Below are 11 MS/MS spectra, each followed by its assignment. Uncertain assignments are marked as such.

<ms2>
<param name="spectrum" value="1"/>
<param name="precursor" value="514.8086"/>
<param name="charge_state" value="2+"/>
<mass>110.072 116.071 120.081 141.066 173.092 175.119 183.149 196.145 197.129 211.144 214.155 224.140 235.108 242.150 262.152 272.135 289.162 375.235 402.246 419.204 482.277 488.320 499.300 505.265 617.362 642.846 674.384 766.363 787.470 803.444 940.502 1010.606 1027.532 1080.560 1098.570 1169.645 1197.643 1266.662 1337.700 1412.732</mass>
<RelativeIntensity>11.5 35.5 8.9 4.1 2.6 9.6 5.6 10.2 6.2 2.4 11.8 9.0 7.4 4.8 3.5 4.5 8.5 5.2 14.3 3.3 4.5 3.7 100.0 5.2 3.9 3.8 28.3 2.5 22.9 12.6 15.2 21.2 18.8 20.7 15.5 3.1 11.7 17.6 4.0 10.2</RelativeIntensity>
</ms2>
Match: not identified

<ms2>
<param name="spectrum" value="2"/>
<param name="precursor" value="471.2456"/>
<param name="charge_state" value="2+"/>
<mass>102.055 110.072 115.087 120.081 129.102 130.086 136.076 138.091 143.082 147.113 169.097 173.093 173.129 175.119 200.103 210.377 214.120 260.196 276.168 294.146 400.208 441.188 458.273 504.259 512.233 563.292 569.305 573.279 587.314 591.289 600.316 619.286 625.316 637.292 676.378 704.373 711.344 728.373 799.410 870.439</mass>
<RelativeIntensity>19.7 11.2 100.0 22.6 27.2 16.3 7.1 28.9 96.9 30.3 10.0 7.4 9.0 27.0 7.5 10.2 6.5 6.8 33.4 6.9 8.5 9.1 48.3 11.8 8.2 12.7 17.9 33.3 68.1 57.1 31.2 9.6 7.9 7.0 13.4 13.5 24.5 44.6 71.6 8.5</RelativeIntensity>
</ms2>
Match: AAAQN[Ammonia-loss]GWIK, probability 70%; alternatively anything else, probability 30%
What each peak is: {"115.087": "a2+", "129.102": "y1-H2O+", "130.086": "y1-NH3+", "143.082": "b2+", "147.113": "y1+", "200.103": "internal AQ", "214.120": "b3+", "260.196": "y2+", "400.208": "y7++", "600.316": "y5+", "711.344": "y6-NH3+", "728.373": "y6+", "799.410": "y7+", "870.439": "y8+"}

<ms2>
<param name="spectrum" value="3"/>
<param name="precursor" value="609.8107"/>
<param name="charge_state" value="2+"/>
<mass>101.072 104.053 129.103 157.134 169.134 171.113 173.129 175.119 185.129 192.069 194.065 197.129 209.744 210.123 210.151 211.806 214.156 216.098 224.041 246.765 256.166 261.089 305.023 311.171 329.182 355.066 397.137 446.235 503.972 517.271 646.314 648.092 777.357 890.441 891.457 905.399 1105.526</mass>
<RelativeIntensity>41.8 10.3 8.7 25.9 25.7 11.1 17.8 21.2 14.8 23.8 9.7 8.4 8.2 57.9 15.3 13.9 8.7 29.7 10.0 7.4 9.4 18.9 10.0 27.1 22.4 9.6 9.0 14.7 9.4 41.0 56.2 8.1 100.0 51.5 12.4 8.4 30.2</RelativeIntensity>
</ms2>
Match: ISQLMEAE[Methyl]QR, probability 85%; alternatively anything else, probability 15%
Precursor mass error: -0.5 ppm
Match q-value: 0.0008
Organism: Bacillus subtilis
What each peak is: {"101.072": "imm Q", "104.053": "imm M", "173.129": "a2+", "175.119": "y1+", "216.098": "internal SQ", "261.089": "internal ME", "311.171": "b3-H2O+", "329.182": "b3+", "446.235": "y3+", "517.271": "y4+", "646.314": "y5+", "777.357": "y6+", "890.441": "y7+", "1105.526": "y9+"}

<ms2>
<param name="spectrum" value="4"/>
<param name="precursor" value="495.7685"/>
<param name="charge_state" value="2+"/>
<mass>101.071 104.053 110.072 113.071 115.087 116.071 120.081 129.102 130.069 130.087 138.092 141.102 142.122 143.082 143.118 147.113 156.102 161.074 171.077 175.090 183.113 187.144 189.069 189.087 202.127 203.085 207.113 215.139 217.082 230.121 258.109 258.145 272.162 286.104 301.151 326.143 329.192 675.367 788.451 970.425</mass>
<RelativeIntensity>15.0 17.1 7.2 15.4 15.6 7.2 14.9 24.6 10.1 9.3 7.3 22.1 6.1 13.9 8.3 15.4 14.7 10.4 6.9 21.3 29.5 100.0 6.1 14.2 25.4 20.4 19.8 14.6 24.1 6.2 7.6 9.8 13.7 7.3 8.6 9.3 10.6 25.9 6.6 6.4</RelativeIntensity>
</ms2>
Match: MAITAQ[Deamidated]QVK, probability 40%; alternatively MAITAQQ[Deamidated]VK, probability 30%; alternatively anything else, probability 30%
What each peak is for the first candidate: {"101.071": "imm Q", "104.053": "imm M", "129.102": "y1-H2O+", "130.087": "y1-NH3+", "147.113": "y1+", "175.090": "a2+", "203.085": "b2+", "675.367": "y6+", "788.451": "y7+"}

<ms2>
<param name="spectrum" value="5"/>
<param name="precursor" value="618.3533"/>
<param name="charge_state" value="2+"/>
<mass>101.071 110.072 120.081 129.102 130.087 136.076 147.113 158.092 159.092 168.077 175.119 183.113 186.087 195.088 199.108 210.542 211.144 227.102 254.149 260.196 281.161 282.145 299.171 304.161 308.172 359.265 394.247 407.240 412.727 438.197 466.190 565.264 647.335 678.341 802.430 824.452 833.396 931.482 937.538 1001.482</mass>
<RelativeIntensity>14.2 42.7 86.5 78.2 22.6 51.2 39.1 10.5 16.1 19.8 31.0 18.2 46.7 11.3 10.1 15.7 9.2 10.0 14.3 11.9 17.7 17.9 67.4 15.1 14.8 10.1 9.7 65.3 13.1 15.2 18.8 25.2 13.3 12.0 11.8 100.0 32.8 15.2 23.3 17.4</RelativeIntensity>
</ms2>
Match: QGILPDN[Ammonia-loss]GVVLK, probability 70%; alternatively anything else, probability 30%
What each peak is: {"101.071": "a1+", "129.102": "y1-H2O+", "130.087": "y1-NH3+", "147.113": "y1+", "158.092": "a2+", "168.077": "b2-H2O+", "186.087": "b2+", "260.196": "y2+", "281.161": "b3-H2O+", "282.145": "b3-NH3+", "299.171": "b3+", "359.265": "y3+", "394.247": "b4-H2O+", "412.727": "y8++", "466.190": "internal PDN[Ammonia-loss]GV", "565.264": "internal PDN[Ammonia-loss]GVV", "824.452": "y8+", "937.538": "y9+"}

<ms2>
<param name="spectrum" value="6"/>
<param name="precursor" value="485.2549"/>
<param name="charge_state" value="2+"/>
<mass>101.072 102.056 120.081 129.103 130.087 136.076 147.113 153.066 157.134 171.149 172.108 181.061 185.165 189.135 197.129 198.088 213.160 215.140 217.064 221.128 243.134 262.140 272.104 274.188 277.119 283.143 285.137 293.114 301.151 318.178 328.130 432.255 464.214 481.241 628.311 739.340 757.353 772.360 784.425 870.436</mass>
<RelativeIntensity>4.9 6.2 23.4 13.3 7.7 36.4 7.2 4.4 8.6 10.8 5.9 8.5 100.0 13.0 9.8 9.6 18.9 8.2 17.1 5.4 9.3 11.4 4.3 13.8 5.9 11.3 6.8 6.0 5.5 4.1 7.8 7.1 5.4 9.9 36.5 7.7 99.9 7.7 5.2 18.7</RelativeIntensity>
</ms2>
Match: VIEFYER[Methyl], probability 90%
Precursor mass error: -1.5 ppm
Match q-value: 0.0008
Organism: Bacillus subtilis
What each peak is: {"102.056": "imm E", "120.081": "imm F", "136.076": "imm Y", "172.108": "y1-NH3+", "185.165": "a2+", "189.135": "y1+", "213.160": "b2+", "215.140": "internal IE-CO", "243.134": "internal IE", "277.119": "internal EF", "293.114": "internal YE", "301.151": "y2-NH3+", "318.178": "y2+", "464.214": "y3-NH3+", "481.241": "y3+", "628.311": "y4+", "739.340": "y5-H2O+", "757.353": "y5+", "870.436": "y6+"}

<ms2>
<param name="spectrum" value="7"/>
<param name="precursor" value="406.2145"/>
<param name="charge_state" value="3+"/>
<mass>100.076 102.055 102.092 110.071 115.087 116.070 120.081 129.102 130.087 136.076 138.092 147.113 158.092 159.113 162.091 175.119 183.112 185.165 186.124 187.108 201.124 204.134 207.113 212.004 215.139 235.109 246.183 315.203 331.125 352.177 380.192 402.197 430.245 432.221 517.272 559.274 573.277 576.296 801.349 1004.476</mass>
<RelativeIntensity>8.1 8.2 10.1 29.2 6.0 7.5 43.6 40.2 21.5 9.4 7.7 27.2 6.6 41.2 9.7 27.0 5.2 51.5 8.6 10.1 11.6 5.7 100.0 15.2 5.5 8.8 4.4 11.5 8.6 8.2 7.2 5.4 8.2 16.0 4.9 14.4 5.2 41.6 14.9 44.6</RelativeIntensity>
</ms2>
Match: VLSVDRDNE[Methyl]R, probability 80%; alternatively VLSVDR[Methyl]DNER, probability 5%; alternatively anything else, probability 15%
Organism: Bacillus subtilis
What each peak is for the first candidate: {"158.092": "y1-NH3+", "175.119": "y1+", "185.165": "a2+", "352.177": "y5++", "432.221": "y3+", "559.274": "y9++", "801.349": "y6-NH3+", "1004.476": "y8+"}

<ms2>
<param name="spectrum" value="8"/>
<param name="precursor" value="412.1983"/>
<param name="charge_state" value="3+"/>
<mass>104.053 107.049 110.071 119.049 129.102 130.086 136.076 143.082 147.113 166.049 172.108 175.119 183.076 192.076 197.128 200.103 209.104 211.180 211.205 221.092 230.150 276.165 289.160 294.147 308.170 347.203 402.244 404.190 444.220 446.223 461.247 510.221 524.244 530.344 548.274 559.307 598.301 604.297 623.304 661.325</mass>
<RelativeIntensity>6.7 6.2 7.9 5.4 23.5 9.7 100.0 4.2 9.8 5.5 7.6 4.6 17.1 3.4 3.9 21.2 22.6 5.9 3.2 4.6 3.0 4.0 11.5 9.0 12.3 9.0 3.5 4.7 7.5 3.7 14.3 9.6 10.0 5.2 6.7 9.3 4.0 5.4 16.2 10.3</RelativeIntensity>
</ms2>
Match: AHVTDYSNASR[Methyl], probability 80%; alternatively anything else, probability 20%
What each peak is: {"110.071": "imm H", "136.076": "imm Y", "172.108": "y1-NH3+", "209.104": "b2+", "276.165": "y2+", "308.170": "b3+", "347.203": "y3+", "444.220": "y4-NH3+", "461.247": "y4+", "524.244": "b5+", "548.274": "y5+"}

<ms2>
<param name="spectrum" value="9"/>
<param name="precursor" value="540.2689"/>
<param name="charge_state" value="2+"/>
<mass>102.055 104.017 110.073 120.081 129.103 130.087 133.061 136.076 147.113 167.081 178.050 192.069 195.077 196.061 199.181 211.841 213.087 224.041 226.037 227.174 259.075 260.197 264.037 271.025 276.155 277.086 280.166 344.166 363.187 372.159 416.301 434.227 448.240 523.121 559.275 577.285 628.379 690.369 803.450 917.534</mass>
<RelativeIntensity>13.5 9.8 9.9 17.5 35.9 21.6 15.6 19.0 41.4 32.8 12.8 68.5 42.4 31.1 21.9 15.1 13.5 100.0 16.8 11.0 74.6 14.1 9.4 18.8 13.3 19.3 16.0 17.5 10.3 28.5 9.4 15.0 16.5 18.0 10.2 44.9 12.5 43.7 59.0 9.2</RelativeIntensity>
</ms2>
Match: unassigned

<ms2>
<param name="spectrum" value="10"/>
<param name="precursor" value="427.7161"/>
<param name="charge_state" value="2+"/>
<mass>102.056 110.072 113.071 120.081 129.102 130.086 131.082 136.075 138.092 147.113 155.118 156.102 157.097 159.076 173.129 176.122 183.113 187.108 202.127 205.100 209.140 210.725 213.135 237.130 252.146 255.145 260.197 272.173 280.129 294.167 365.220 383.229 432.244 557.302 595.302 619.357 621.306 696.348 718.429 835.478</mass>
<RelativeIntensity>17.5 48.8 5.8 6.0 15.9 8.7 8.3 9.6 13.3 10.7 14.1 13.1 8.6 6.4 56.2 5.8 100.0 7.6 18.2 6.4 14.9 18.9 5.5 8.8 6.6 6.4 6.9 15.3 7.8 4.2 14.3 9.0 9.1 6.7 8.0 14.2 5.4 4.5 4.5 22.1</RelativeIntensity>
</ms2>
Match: ASTYGN[Deamidated]LK, probability 85%; alternatively anything else, probability 15%
Precursor mass error: -0.6 ppm
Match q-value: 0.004
Organism: Bacillus subtilis
What each peak is: {"129.102": "y1-H2O+", "130.086": "y1-NH3+", "131.082": "a2+", "136.075": "imm Y", "147.113": "y1+", "159.076": "b2+", "260.197": "y2+", "432.244": "y4+", "595.302": "y5+"}

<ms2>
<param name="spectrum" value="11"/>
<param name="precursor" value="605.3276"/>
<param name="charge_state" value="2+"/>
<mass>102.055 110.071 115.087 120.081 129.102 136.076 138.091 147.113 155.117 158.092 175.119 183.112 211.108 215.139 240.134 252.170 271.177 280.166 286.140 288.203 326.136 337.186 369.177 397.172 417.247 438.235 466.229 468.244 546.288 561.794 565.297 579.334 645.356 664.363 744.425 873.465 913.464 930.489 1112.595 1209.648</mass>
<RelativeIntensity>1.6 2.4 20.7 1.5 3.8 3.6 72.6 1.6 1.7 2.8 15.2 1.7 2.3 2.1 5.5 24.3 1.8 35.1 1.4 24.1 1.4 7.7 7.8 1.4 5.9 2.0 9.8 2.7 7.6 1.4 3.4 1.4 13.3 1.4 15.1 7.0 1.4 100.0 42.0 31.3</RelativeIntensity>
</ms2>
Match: TTFKSVEE[Methyl]VR, probability 30%; alternatively anything else, probability 70%
What each peak is: {"102.055": "imm E", "120.081": "imm F", "158.092": "y1-NH3+", "175.119": "y1+", "417.247": "y3+", "546.288": "y4+", "565.297": "b5+", "645.356": "y5+", "664.363": "b6+", "1209.648": "p+"}

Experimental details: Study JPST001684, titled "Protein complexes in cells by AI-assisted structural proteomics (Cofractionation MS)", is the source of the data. The biological source of the sample is Bacillus subtilis subsp. subtilis str. 168. Digestion: trypsin. Measured on Q Exactive.